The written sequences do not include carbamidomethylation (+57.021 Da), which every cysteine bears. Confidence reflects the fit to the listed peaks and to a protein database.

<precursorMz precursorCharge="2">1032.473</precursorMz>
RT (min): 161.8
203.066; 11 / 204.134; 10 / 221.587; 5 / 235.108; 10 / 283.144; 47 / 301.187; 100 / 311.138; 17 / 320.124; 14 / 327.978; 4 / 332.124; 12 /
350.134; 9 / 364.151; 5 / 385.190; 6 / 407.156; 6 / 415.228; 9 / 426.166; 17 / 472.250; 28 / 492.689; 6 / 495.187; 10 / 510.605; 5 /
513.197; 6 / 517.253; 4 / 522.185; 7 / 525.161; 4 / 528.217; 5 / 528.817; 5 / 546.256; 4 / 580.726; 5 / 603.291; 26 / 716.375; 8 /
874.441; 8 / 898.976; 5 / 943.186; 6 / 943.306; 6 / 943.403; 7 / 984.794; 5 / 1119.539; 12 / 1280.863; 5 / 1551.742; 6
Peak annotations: no ion series assigned
First choice: unassigned
Measured neutral mass: 2062.931 Da

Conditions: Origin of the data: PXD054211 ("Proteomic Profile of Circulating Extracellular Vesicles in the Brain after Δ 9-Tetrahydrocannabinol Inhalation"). Source organism: Rattus norvegicus. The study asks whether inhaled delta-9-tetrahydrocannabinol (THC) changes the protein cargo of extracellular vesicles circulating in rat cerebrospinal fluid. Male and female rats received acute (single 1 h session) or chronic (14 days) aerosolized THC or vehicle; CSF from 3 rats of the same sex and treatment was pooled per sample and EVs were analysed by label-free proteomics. Recorded for this sample: strain: Wistar; material: cerebrospinal fluid extracellular vesicles; extract: size-exclusion EV isolation, RIPA lysis, tryptic digest. enzyme=trypsin. Which instrument? Q Exactive HF-X.